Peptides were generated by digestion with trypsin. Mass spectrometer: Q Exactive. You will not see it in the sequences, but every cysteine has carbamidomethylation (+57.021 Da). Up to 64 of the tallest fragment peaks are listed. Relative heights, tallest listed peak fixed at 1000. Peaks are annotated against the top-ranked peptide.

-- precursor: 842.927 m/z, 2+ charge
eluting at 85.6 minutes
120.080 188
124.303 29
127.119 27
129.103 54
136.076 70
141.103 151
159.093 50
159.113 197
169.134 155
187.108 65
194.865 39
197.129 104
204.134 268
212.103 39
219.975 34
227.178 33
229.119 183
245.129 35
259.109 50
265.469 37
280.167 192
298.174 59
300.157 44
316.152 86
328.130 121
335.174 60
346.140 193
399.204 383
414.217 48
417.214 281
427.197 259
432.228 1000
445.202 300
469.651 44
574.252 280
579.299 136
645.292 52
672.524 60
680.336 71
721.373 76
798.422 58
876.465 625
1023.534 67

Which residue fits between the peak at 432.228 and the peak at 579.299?
Here the gap is 147.071, a match for phenylalanine (F) with its residue mass of 147.068.

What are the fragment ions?
204.134 y2 +GK
335.174 y3 +M
432.228 y4 +P
579.299 y5 +F
876.465 y8 +PVT
1023.534 y9 +F
129.103 y1-H2O
187.108 y2-NH3
414.217 y4-H2O
259.109 b2-NH3
346.140 b3-NH3
574.252 b5-NH3
645.292 b6-NH3
169.134 int PV-CO
197.129 int PV
229.119 int VE
245.129 int FP
280.167 int PVT-H2O
298.174 int PVT
300.157 int VEA
316.152 int SVE
120.080 Imm-F

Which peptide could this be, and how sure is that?
QFSVEAFPVTFPMGK [confident]

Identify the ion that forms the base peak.
Peak at m/z 432.228, assigned y4: the last 4 residues (PMGK), charge 1+.

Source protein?
Elongation factor G (fusA, A0A0B7GUM4, Treponema phagedenis), residues 152 to 166.